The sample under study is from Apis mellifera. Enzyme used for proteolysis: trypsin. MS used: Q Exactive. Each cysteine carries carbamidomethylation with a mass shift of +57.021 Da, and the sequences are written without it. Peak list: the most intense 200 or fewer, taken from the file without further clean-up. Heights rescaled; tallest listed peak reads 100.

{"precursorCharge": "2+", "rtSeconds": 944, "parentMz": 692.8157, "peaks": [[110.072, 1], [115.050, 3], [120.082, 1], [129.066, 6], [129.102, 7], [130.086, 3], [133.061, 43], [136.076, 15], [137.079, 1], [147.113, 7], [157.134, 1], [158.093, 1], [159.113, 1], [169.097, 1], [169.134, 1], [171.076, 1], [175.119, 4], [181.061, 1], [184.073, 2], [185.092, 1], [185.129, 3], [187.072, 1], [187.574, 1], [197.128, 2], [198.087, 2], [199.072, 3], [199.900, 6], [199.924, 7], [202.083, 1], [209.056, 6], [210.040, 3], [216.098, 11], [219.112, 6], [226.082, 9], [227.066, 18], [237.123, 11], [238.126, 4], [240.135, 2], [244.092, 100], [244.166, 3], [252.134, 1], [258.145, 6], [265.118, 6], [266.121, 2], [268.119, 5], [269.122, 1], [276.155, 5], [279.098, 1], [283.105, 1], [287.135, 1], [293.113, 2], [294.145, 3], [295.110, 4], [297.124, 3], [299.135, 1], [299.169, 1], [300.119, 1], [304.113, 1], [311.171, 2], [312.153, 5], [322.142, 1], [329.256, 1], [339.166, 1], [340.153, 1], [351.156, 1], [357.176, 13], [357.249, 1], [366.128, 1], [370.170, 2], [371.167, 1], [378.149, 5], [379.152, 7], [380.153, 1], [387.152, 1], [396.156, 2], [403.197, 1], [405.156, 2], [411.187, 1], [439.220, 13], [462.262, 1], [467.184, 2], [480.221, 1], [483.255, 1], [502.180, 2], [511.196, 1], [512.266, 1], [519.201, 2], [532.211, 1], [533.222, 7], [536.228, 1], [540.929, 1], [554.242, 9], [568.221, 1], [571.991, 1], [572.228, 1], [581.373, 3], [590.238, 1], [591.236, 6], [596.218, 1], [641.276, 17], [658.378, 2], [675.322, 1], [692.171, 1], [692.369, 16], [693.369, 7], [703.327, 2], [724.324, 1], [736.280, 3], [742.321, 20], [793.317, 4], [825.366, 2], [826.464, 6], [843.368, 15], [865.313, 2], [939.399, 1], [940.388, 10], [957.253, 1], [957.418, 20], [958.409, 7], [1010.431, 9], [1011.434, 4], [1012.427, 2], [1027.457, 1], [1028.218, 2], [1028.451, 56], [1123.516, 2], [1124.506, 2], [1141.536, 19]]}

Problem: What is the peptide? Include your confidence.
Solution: DQIANTTSDYEK - confident

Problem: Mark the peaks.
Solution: 129.102 y1-H2O, 130.086 y1-NH3, 136.076 imm. Y, 137.079 imm. Y isotope, 147.113 y1, 157.134 internal-IA-CO, 185.129 internal-IA, 216.098 a2, 226.082 b2-H2O, 227.066 b2-NH3, 244.092 b2, 258.145 y2-H2O, 265.118 internal-YE-CO, 266.121 internal-YE-CO isotope, 269.122 internal-ANT-H2O, 276.155 y2, 279.098 internal-DY, 287.135 internal-ANT, 293.113 internal-YE, 299.169 internal-IAN, 304.113 internal-TSD, 339.166 b3-H2O, 340.153 b3-NH3, 357.176 b3, 366.128 internal-SDY, 411.187 b4-NH3, 439.220 y3, 554.242 y4, 641.276 y5, 742.321 y6, 825.366 y7-H2O, 843.368 y7, 939.399 y8-H2O, 940.388 y8-NH3, 957.418 y8, 1028.451 y9, 1123.516 y10-H2O, 1124.506 y10-NH3, 1141.536 y10

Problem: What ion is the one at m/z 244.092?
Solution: m/z 244.092 is identified as b2, representing the first 2 residues (DQ), charge 1+.